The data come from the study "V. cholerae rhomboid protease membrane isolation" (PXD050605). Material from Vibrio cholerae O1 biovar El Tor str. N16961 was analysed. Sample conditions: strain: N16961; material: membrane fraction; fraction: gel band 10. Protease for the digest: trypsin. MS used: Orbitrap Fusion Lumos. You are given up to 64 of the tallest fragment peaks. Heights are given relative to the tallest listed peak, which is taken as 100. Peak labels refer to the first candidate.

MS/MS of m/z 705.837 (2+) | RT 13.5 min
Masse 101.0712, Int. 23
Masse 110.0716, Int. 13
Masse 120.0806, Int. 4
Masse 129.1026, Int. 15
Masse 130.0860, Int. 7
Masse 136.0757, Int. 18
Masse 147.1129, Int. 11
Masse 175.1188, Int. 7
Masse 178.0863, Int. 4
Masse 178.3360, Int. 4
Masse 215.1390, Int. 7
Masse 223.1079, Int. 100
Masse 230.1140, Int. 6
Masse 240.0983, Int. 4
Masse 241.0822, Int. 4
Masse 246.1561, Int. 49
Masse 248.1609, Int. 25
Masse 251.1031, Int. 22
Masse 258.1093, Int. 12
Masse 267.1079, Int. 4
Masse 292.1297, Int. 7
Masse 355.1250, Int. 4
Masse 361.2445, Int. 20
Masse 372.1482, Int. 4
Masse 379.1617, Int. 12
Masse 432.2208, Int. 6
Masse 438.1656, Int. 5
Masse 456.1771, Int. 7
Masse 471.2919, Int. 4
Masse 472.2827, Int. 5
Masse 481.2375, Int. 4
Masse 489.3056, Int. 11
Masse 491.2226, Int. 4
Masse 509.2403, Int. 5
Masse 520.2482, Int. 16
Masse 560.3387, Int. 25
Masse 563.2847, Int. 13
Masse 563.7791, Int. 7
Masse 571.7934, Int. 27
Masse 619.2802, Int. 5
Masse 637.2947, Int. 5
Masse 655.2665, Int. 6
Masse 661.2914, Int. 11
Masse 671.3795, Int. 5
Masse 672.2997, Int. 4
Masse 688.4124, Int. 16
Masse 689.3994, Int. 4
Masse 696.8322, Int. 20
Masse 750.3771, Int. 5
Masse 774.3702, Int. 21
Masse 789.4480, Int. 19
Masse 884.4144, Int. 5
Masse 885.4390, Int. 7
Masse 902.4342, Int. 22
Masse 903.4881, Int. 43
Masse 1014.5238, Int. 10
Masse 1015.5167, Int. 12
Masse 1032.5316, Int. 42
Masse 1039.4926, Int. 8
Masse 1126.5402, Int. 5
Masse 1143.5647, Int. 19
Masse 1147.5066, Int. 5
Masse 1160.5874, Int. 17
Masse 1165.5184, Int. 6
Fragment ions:
y1 +R	175.1188
y2 +A	246.1561
y4 +AD	432.2208
y6 +ND	661.2914
y7 +L	774.3702
y8 +Q	902.4342
y9 +H	1039.4926
y9 2+	520.2482
b4	509.2403
b5 +Q	637.2947
b6 +L	750.3771
b10	1165.5184
y8-H2O	884.4144
b4-H2O	491.2226
b5-H2O	619.2802
b10-H2O	1147.5066
a2	215.1390
a4	481.2375
prec-H2O 2+	696.8322
internal-ADA	258.1093
imm. Q	101.0712
imm. H	110.0716
Best match: ELEHQLNDADAR 0.99
Calculated mass: 1409.6535 Da
Bonds covered: 7 of 11
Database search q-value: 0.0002
Protein match: Long-chain-fatty-acid--CoA ligase (VC_1985, Q9KQL3)
Protein's organism: Vibrio cholerae
Neutral mass: 1409.659 Da
Order not fixed by the main ion series: E1-E3, N7-D8, A9-D10